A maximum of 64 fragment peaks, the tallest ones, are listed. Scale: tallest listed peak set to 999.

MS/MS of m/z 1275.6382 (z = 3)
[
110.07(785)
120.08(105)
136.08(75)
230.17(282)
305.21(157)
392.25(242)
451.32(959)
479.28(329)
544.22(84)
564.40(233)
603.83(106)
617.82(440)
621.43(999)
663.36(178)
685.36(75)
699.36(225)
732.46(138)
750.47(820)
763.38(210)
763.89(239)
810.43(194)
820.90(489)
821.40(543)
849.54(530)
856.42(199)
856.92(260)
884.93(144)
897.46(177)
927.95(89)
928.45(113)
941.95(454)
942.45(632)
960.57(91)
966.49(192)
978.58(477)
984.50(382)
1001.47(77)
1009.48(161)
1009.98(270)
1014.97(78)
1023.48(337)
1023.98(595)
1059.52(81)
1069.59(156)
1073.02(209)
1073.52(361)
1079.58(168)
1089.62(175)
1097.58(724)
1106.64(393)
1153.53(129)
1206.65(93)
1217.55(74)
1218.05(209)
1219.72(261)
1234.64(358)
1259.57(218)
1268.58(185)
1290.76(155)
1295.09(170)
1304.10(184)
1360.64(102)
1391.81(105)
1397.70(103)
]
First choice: [TMTpro]-SSPSFSSLHYQDAGNYVC[Carbamidomethyl]ETALQEVEGLK[TMTpro] 99%
Molecular formula: C155[13C]14H260N38[15N]4O56S | Monoisotopic mass: 3823.8860 Da | Bond coverage: 26 of 28 | Protein match: CD166 antigen (Alcam, Q61490) | Observed mass: 3823.893 Da | Residues whose order the peaks leave open: P3-S4, C18-E19
Peak identities: {"imm. H": 110.07, "imm. F": 120.08, "imm. Y": 136.08, "cleaved tag": 305.21, "b1": 392.25, "y1": 451.32, "b2": 479.28, "internal HYQD": 544.22, "y2": 564.40, "b9++": 617.82, "y3": 621.43, "b4": 663.36, "b10++": 699.36, "y4-H2O": 732.46, "y4": 750.47, "b11++": 763.38, "b11++ M+1": 763.89, "b5": 810.43, "b12++": 820.90, "b12++ M+1": 821.40, "y5": 849.54, "b13++": 856.42, "b13++ M+1": 856.92, "b14++": 884.93, "b6": 897.46, "b15++": 941.95, "b15++ M+1": 942.45, "y6-H2O": 960.57, "b7-H2O": 966.49, "y6": 978.58, "b7": 984.50, "b16-NH3++": 1014.97, "b16++": 1023.48, "b16++ M+1": 1023.98, "a8": 1069.59, "b17++": 1073.02, "b17++ M+1": 1073.52, "b8-H2O": 1079.58, "y7-NH3": 1089.62, "b8": 1097.58, "y7": 1106.64, "a9": 1206.65, "b19++": 1217.55, "b19++ M+1": 1218.05, "y8": 1219.72, "b9": 1234.64, "b20-NH3++": 1259.57, "y9": 1290.76, "b21-NH3++": 1295.09, "y10": 1391.81, "b10": 1397.70}

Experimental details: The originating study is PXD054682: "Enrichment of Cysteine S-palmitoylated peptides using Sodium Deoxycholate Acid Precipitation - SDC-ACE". The study covers Acyrthosiphon pisum and Mus musculus. Sample conditions: material: tissue membrane protein fraction (pooled TMT mix of six tissues); tmt channels: kidney, heart, brain, liver, brown adipose tissue, white adipose tissue (2 replicates each), tissue mixture; extract: SDC-ACE enriched de-palmitoylated peptides; method: TMTpro labelling, high pH RP fractionation, Orbitrap Exploris 480, HCD; fraction: high pH fraction 05. The sample was digested using trypsin. Fragment ions were generated by HCD.